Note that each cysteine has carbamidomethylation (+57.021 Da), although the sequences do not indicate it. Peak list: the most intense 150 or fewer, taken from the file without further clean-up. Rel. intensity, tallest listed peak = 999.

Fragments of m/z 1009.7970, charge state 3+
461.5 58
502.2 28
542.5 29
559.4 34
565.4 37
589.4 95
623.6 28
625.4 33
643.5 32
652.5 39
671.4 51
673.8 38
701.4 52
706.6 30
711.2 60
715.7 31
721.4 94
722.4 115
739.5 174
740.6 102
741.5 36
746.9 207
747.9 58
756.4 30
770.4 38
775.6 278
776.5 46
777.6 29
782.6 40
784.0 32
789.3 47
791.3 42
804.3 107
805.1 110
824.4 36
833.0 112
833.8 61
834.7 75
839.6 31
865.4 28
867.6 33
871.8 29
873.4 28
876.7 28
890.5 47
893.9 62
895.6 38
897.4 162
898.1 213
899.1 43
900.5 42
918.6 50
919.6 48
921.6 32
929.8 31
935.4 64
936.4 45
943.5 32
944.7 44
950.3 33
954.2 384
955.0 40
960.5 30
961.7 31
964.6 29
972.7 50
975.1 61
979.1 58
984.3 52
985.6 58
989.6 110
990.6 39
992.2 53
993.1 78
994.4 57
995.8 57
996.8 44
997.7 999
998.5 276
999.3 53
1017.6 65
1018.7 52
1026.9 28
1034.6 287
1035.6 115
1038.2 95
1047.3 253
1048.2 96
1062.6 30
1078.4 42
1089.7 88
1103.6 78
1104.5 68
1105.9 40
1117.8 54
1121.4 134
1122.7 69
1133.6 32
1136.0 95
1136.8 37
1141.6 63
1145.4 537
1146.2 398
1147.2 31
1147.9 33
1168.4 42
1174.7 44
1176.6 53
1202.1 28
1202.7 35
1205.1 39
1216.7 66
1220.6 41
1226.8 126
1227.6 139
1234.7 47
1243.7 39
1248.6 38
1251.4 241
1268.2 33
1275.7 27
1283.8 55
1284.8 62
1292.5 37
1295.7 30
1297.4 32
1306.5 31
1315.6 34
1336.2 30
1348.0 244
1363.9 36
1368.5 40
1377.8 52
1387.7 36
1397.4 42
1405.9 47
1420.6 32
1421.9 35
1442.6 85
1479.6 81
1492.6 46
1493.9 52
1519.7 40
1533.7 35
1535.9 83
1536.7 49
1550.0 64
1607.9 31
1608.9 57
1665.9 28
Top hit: unknown

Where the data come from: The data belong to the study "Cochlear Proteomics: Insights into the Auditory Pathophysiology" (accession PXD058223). The material is from Mus musculus. Experimental condition: strain: BALB/c; material: cochlea. For digestion, trypsin was used. The fragmentation method was CID, and the measurements were made on LTQ Orbitrap Velos. Low-resolution MS/MS; allow 0.5 m/z on fragment masses.